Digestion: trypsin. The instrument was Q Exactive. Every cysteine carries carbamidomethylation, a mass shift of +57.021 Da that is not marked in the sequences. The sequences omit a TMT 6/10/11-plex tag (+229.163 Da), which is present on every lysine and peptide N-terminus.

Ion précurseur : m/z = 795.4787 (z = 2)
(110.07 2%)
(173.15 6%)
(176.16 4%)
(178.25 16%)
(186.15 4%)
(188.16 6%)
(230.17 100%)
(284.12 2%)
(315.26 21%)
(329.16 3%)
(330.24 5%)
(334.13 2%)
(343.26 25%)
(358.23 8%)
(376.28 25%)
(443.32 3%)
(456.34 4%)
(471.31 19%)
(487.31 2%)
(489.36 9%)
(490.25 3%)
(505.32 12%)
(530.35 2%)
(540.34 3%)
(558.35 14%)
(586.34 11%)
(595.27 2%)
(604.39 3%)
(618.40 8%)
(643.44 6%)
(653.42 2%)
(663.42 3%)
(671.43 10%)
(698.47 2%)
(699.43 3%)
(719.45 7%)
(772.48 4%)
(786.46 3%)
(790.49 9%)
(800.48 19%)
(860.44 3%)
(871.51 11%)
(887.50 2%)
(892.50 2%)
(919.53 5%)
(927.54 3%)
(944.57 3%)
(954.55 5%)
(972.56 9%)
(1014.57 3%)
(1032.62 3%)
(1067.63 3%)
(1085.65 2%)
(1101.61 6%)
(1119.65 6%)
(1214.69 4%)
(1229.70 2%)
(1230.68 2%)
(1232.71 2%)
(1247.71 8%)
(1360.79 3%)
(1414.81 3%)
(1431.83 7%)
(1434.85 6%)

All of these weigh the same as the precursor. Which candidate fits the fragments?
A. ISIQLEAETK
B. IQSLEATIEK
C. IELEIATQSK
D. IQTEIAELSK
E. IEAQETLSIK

Choice B, IQSLEATIEK. Matches (b and y ions) = 6 for A, 18 for B, 4 for C, 7 for D and 7 for E.

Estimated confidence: 99%
What each peak is: [(230.17, "cleaved tag"), (315.26, "a1"), (343.26, "b1"), (376.28, "y1"), (443.32, "a2"), (471.31, "b2"), (487.31, "y2-H2O"), (505.32, "y2"), (530.35, "a3"), (540.34, "b3-H2O"), (558.35, "b3"), (618.40, "y3"), (643.44, "a4"), (653.42, "b4-H2O"), (671.43, "b4"), (719.45, "y4"), (772.48, "y5-H2O"), (790.49, "y5"), (800.48, "b5"), (871.51, "b6"), (919.53, "y6"), (944.57, "a7"), (954.55, "b7-H2O"), (972.56, "b7"), (1032.62, "y7"), (1067.63, "b8-H2O"), (1085.65, "b8"), (1119.65, "y8"), (1214.69, "b9"), (1229.70, "y9-H2O"), (1230.68, "y9-NH3"), (1247.71, "y9")]